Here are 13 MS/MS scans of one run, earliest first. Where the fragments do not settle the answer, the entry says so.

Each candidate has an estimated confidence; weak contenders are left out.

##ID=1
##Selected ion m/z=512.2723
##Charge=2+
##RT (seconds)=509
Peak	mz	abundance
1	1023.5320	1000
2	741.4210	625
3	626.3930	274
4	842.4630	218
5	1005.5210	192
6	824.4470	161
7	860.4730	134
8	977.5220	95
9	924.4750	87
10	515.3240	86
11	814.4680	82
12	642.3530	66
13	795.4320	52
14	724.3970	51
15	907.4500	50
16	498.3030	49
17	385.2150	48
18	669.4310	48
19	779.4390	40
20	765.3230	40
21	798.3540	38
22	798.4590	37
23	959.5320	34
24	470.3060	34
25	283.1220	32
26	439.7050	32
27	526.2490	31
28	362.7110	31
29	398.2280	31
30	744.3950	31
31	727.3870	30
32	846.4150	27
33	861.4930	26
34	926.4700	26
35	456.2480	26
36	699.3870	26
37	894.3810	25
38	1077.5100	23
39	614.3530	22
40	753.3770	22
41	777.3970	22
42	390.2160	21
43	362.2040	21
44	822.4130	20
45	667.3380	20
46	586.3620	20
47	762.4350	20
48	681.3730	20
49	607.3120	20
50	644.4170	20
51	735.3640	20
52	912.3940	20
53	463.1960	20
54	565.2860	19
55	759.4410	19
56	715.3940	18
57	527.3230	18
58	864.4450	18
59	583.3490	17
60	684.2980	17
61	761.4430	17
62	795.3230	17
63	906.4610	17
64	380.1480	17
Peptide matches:
  VERIKDTY, probability 99%
Molecular formula: C45H74N12O15
Calculated mass: 1022.5397 Da
Precursor error: -9.4 ppm
Share of listed intensity explained: 66%
Backbone bonds with an ion: 7 of 7
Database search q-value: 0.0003
Stretches of unproven order: none
Interpreted peaks: 283.1220 y2, 362.2040 b6-H2O^2+, 362.7110 b6-NH3^2+, 380.1480 y3-H2O, 385.2150 b3, 398.2280 y6^2+, 470.3060 a4, 498.3030 b4, 526.2490 y4, 527.3230 int ERIK, 626.3930 b5, 724.3970 b6-NH3, 741.4210 b6, 795.4320 y6, 814.4680 a7, 824.4470 b7-H2O, 842.4630 b7, 906.4610 y7-H2O, 907.4500 y7-NH3, 924.4750 y7, 1023.5320 precursor

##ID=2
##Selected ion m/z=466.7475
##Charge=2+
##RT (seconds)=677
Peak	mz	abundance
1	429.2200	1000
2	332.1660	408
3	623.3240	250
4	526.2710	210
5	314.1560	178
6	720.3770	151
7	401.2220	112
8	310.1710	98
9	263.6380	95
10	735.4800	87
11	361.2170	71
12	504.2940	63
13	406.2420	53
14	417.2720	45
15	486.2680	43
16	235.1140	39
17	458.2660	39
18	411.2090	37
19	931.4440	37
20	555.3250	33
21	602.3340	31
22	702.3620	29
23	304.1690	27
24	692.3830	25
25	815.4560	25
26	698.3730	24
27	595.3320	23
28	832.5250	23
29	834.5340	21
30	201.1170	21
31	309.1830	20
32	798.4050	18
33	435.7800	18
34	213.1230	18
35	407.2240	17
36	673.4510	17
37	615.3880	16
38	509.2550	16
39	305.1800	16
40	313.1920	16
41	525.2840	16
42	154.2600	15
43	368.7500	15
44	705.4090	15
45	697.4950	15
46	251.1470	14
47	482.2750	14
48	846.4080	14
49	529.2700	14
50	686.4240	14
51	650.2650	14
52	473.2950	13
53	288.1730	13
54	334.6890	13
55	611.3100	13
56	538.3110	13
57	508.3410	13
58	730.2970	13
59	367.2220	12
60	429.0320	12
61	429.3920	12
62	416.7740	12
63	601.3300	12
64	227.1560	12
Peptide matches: unknown

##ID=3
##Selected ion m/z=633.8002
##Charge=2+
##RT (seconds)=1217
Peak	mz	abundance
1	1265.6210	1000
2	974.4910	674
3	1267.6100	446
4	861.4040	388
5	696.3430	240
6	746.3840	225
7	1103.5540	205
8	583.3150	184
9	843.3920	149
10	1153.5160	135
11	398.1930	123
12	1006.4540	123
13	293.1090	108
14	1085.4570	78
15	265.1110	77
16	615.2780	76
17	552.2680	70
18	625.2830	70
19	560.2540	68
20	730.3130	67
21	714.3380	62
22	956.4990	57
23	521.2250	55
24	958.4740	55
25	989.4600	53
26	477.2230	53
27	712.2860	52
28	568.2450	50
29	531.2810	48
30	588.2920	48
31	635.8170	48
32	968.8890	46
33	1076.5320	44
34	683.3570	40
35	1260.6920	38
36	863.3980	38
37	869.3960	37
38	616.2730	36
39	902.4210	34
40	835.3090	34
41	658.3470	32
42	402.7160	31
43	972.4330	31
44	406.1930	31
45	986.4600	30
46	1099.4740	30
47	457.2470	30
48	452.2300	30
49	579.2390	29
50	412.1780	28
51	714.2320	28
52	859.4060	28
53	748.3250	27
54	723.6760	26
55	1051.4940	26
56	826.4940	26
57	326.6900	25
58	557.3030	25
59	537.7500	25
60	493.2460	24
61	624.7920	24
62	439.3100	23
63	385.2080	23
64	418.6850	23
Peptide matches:
  YELDYGKHEL, probability 99%
Molecular formula: C58H83N13O19
Calculated mass: 1265.5928 Da
Precursor error: -5.5 ppm
Share of listed intensity explained: 43%
Backbone bonds with an ion: 8 of 9
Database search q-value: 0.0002
Stretches of unproven order: G6-K7
Interpreted peaks: 265.1110 a2, 293.1090 b2, 398.1930 y3, 406.1930 b3, 521.2250 b4, 552.2680 y9^2+, 568.2450 b9^2+, 583.3150 y5, 624.7920 precursor-H2O^2+, 625.2830 precursor-NH3^2+, 746.3840 y6, 843.3920 y7-H2O, 861.4040 y7, 869.3960 b7, 956.4990 y8-H2O, 974.4910 y8, 1006.4540 b8, 1103.5540 y9

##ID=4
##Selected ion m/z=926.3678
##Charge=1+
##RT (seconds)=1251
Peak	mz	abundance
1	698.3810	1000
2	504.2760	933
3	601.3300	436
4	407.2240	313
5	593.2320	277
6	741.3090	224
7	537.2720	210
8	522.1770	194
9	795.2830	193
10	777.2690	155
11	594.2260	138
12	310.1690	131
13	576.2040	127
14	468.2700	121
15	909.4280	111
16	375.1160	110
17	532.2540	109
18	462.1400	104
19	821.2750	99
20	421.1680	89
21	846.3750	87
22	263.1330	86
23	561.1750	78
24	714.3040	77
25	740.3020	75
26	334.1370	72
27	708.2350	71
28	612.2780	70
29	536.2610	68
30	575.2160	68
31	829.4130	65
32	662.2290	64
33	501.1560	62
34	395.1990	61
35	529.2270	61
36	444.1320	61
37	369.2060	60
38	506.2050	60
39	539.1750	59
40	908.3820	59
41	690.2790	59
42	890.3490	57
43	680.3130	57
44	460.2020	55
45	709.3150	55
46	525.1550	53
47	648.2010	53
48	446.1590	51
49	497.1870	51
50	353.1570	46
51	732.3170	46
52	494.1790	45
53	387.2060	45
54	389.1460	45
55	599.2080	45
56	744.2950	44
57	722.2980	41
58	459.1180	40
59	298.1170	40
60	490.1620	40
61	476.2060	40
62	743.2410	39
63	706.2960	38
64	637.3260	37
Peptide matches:
  GEFSGDDSL, probability 99%
Molecular formula: C38H55N9O18
Calculated mass: 925.3665 Da
Precursor error: -6.5 ppm
Share of listed intensity explained: 10%
Backbone bonds with an ion: 5 of 8
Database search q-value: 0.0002
Stretches of unproven order: G1-E2, G5-D7
Interpreted peaks: 334.1370 b3, 421.1680 b4, 506.2050 y5, 708.2350 b7, 722.2980 y7-H2O, 740.3020 y7, 777.2690 b8-H2O, 795.2830 b8

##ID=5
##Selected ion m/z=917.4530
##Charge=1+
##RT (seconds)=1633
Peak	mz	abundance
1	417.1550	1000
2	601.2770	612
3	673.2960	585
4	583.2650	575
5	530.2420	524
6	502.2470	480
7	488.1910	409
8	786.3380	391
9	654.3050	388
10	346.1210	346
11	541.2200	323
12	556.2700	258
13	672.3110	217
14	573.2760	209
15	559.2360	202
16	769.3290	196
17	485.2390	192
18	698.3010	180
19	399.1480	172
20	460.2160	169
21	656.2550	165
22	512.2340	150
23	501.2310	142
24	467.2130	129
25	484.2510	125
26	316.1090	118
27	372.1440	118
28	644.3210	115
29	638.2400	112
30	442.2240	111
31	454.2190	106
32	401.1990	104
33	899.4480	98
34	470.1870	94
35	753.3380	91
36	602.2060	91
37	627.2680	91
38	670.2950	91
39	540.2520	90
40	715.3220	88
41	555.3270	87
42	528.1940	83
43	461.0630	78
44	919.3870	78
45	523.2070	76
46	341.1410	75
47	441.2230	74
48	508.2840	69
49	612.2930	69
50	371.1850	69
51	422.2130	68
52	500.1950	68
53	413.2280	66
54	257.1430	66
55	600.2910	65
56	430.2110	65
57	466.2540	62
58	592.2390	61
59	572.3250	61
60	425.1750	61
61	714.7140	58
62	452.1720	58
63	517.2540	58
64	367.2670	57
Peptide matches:
  TEDAIAANL, probability 99%
Molecular formula: C38H64N10O16
Calculated mass: 916.4502 Da
Precursor error: -4.9 ppm
Share of listed intensity explained: 51%
Backbone bonds with an ion: 6 of 8
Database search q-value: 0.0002
Stretches of unproven order: T1-D3
Interpreted peaks: 316.1090 int EDA, 346.1210 b3, 371.1850 y4-NH3, 399.1480 b4-H2O, 417.1550 b4, 502.2470 a5, 512.2340 b5-H2O, 530.2420 b5, 572.3250 y6, 573.2760 a6, 583.2650 b6-H2O, 601.2770 b6, 644.3210 a7, 654.3050 b7-H2O, 672.3110 b7, 769.3290 b8-NH3, 786.3380 b8, 899.4480 precursor-H2O

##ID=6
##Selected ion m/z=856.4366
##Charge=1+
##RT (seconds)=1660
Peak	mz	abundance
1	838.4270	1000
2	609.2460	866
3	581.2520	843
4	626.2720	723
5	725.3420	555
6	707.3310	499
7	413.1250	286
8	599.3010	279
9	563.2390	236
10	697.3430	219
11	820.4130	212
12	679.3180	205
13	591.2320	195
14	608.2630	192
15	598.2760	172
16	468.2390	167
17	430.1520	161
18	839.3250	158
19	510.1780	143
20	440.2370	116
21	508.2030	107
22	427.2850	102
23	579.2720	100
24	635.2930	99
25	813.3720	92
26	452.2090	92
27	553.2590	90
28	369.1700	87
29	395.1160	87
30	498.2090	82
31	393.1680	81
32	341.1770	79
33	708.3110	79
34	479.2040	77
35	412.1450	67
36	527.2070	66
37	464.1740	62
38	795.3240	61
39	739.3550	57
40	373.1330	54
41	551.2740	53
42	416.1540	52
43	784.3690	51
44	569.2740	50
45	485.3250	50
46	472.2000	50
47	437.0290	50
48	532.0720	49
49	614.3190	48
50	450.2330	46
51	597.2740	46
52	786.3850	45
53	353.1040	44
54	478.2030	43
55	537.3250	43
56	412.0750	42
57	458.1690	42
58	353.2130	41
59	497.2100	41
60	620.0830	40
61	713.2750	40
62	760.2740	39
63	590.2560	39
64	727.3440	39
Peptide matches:
  QEDGPVVI, probability 99%
Molecular formula: C37H61N9O14
Calculated mass: 855.4338 Da
Precursor error: -5.2 ppm
Share of listed intensity explained: 54%
Backbone bonds with an ion: 5 of 7
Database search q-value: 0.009
Stretches of unproven order: Q1-D3
Interpreted peaks: 353.2130 int GPVV, 369.1700 int DGPV, 373.1330 b3, 412.1450 b4-H2O, 413.1250 b4-NH3, 427.2850 y4, 430.1520 b4, 510.1780 b5-NH3, 527.2070 b5, 598.2760 a6, 608.2630 b6-H2O, 609.2460 b6-NH3, 626.2720 b6, 697.3430 a7, 707.3310 b7-H2O, 708.3110 b7-NH3, 725.3420 b7, 838.4270 precursor-H2O

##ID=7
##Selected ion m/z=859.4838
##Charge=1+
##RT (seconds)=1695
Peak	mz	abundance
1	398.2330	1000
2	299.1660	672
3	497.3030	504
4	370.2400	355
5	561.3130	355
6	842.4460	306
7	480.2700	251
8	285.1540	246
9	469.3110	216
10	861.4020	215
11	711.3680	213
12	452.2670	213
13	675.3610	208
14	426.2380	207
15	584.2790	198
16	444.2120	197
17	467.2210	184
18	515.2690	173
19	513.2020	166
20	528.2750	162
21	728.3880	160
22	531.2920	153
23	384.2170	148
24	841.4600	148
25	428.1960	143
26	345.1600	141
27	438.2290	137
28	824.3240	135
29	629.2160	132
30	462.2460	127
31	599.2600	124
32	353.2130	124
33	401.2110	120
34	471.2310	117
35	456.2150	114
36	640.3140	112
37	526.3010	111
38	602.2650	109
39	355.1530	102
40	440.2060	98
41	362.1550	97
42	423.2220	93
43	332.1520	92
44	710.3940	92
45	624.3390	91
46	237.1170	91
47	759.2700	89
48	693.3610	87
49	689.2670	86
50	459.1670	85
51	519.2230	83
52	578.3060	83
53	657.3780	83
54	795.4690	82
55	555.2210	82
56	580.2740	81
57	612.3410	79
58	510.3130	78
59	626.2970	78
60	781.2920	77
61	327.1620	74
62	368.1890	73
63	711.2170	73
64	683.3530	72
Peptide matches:
  IANVVSGSL, probability 95%
  LAGGVVVGTS, probability 5%
The evidence is split between these peptides.
Molecular formula: C37H66N10O13
Calculated mass: 858.4811 Da
Precursor error: -5.3 ppm
Share of listed intensity explained: 47%
Backbone bonds with an ion: 5 of 8
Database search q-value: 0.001
Stretches of unproven order: I1-A2, S6-S8
Interpreted peaks (best match): 285.1540 int ANV, 299.1660 b3, 370.2400 a4, 384.2170 int ANVV, 398.2330 b4, 462.2460 y5, 469.3110 a5, 480.2700 b5-NH3, 497.3030 b5, 561.3130 y6, 624.3390 b7-NH3, 675.3610 y7, 711.3680 b8-NH3, 728.3880 b8, 841.4600 precursor-H2O, 842.4460 precursor-NH3

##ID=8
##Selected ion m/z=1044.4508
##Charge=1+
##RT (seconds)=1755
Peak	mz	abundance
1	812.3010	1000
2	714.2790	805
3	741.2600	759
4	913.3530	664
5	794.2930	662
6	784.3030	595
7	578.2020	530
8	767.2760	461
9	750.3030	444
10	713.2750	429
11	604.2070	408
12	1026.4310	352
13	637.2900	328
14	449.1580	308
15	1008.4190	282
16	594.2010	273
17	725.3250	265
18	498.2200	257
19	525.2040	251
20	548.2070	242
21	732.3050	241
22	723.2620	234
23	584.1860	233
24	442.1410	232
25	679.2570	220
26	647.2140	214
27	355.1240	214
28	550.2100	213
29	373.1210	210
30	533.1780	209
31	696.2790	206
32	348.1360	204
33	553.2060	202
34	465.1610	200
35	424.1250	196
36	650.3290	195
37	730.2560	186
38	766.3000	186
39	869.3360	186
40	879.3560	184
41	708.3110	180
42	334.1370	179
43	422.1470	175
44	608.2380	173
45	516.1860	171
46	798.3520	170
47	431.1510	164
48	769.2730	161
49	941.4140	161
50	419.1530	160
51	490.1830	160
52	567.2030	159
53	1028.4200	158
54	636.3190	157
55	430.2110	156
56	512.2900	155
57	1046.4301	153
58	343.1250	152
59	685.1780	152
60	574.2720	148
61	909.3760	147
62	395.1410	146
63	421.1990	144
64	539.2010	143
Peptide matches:
  FEGDEYATL, probability 95%
Molecular formula: C47H65N9O18
Calculated mass: 1043.4448 Da
Precursor error: -1.2 ppm
Share of listed intensity explained: 40%
Backbone bonds with an ion: 6 of 8
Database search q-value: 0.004
Stretches of unproven order: F1-G3
Interpreted peaks: 334.1370 b3, 431.1510 b4-H2O, 449.1580 b4, 465.1610 int GDEY, 550.2100 a5, 578.2020 b5, 713.2750 a6, 723.2620 b6-H2O, 741.2600 b6, 750.3030 y7-H2O, 784.3030 a7, 794.2930 b7-H2O, 812.3010 b7, 879.3560 y8-H2O, 913.3530 b8, 1026.4310 precursor-H2O

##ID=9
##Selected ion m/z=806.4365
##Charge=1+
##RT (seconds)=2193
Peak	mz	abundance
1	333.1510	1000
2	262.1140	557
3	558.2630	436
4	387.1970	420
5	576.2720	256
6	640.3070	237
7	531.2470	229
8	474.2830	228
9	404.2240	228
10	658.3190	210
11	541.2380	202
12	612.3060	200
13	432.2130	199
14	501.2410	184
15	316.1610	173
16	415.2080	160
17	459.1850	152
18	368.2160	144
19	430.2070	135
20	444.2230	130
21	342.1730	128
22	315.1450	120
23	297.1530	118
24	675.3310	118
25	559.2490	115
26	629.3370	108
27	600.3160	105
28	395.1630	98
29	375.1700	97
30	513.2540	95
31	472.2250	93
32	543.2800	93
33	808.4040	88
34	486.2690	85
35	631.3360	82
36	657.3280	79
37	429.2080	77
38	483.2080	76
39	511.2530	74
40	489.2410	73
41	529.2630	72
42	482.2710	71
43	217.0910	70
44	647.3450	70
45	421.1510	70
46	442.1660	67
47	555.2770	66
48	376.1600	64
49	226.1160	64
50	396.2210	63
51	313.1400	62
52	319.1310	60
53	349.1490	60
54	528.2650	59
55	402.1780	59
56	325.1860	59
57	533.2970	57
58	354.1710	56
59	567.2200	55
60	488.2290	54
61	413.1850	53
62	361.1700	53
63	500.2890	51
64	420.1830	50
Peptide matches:
  FNAVGSVL, probability 95%
Molecular formula: C37H59N9O11
Calculated mass: 805.4334 Da
Precursor error: -5.2 ppm
Share of listed intensity explained: 43%
Backbone bonds with an ion: 6 of 7
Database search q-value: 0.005
Stretches of unproven order: F1-N2
Interpreted peaks: 262.1140 b2, 333.1510 b3, 342.1730 int NAVG, 404.2240 a4, 432.2130 b4, 472.2250 b5-NH3, 474.2830 y5, 489.2410 b5, 558.2630 b6-H2O, 559.2490 b6-NH3, 576.2720 b6, 647.3450 a7, 657.3280 b7-H2O, 658.3190 b7-NH3, 675.3310 b7

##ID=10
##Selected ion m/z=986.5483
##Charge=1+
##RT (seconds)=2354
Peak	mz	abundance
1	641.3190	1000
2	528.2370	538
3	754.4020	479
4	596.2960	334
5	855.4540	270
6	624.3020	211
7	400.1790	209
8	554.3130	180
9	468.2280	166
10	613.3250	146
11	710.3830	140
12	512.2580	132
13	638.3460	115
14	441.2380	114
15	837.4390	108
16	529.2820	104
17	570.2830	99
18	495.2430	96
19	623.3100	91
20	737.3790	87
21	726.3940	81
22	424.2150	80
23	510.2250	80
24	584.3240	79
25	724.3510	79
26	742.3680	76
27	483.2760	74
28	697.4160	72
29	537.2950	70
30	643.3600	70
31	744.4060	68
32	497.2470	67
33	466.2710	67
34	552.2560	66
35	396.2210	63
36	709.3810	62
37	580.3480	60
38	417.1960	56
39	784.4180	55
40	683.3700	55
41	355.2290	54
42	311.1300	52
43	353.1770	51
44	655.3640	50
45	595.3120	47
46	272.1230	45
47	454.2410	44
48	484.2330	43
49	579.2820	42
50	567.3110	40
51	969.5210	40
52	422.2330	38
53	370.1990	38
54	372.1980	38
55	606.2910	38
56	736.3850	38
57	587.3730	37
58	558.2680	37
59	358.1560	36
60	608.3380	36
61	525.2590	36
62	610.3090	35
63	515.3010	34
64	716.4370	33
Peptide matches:
  AEAQQLITI, probability 99%
Molecular formula: C43H75N11O15
Calculated mass: 985.5444 Da
Precursor error: -3.4 ppm
Share of listed intensity explained: 52%
Backbone bonds with an ion: 6 of 8
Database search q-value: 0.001
Stretches of unproven order: A1-A3
Interpreted peaks: 272.1230 b3, 355.2290 int QLI, 400.1790 b4, 441.2380 int AQQL, 510.2250 b5-H2O, 528.2370 b5, 587.3730 y5, 613.3250 a6, 623.3100 b6-H2O, 624.3020 b6-NH3, 641.3190 b6, 697.4160 y6-H2O, 736.3850 b7-H2O, 737.3790 b7-NH3, 754.4020 b7, 837.4390 b8-H2O, 855.4540 b8, 969.5210 precursor-NH3

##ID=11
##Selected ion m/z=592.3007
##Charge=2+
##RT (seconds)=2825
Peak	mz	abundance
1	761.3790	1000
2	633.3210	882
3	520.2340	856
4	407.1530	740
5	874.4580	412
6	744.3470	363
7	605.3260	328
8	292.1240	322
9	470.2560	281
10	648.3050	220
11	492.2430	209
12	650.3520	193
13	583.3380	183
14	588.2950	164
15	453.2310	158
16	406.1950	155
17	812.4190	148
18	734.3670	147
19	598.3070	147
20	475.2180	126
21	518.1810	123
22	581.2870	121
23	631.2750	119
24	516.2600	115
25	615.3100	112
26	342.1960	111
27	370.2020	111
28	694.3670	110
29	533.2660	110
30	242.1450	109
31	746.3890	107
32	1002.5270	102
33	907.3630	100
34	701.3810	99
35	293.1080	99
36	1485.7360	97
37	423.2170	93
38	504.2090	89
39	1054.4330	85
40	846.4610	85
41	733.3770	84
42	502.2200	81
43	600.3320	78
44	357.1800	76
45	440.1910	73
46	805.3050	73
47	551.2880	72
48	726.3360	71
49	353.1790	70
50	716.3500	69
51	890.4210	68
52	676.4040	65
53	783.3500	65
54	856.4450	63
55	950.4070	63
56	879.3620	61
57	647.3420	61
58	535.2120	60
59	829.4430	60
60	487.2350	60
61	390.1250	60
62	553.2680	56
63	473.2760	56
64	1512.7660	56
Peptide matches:
  YQDLLQLQY, probability 99%
Molecular formula: C55H82N12O17
Calculated mass: 1182.5921 Da
Precursor error: -4.4 ppm
Share of listed intensity explained: 65%
Backbone bonds with an ion: 7 of 8
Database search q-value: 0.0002
Stretches of unproven order: Y1-Q2
Interpreted peaks: 242.1450 int LQ, 292.1240 b2, 293.1080 y2-NH3, 342.1960 int DLL, 357.1800 int QDL, 370.2020 int QLQ, 390.1250 b3-NH3, 406.1950 y3-NH3, 407.1530 b3, 423.2170 y3, 470.2560 int QDLL, 492.2430 a4, 502.2200 b4-H2O, 520.2340 b4, 533.2660 y4-H2O, 551.2880 y4, 605.3260 a5, 615.3100 b5-H2O, 633.3210 b5, 647.3420 y5-NH3, 733.3770 a6, 744.3470 b6-NH3, 761.3790 b6, 846.4610 a7, 856.4450 b7-H2O, 874.4580 b7, 1002.5270 b8

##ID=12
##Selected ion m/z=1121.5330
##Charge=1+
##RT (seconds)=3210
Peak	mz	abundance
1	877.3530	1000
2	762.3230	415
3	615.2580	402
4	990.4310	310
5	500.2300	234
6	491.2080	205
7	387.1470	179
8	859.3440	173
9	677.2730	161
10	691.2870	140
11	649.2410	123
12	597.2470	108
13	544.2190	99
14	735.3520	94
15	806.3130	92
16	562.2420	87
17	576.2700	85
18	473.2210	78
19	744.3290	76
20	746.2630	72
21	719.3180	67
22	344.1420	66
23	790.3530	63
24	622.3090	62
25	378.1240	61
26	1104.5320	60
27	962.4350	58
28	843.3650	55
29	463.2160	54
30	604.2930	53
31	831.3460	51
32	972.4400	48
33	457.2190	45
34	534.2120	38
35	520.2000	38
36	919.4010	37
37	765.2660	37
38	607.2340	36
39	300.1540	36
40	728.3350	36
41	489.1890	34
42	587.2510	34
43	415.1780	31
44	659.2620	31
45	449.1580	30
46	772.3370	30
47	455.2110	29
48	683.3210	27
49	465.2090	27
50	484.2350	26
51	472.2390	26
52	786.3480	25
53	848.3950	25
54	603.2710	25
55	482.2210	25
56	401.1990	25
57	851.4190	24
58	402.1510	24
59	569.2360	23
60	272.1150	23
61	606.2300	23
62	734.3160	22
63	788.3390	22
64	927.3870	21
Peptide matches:
  AEADIDFDII, probability 95%
Molecular formula: C50H76N10O19
Calculated mass: 1120.5288 Da
Precursor error: -2.8 ppm
Share of listed intensity explained: 60%
Backbone bonds with an ion: 6 of 9
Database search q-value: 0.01
Stretches of unproven order: A1-D4
Interpreted peaks: 300.1540 int ADI, 344.1420 int DID, 378.1240 int DFD, 387.1470 b4, 415.1780 int ADID, 472.2390 a5, 482.2210 b5-H2O, 491.2080 int DIDF, 500.2300 b5, 597.2470 b6-H2O, 604.2930 y5-H2O, 615.2580 b6, 622.3090 y5, 762.3230 b7, 859.3440 b8-H2O, 877.3530 b8, 962.4350 a9, 990.4310 b9

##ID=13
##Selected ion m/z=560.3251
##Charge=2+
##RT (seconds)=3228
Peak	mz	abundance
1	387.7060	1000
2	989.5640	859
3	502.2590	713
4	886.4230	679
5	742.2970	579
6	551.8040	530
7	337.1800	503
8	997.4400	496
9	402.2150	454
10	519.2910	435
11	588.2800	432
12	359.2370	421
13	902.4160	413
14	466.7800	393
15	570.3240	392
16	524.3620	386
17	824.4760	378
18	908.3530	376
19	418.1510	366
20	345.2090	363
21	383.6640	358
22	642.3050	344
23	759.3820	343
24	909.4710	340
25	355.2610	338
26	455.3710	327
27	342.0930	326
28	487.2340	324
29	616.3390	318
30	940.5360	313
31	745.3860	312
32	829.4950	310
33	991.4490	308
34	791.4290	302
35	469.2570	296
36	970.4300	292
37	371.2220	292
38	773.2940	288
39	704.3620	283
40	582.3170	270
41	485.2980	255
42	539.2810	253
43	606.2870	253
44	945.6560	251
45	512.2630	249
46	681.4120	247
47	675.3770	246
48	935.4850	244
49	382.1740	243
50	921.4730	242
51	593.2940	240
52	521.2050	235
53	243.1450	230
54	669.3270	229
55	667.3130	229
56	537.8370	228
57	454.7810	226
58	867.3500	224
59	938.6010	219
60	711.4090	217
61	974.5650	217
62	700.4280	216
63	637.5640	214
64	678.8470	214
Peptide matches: no peptide assigned

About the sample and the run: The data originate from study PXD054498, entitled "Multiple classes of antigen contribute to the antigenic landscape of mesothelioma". Species sampled: Homo sapiens. Sample conditions: material: pleural effusion cells; clinical group: epithelioid malignant pleural mesothelioma; extract: HLA class I peptides (W6/32 immunoprecipitation). Take into account that no protease digestion was applied to these peptides. The experiment used Bruker Daltonics timsTOF series as its mass spectrometer.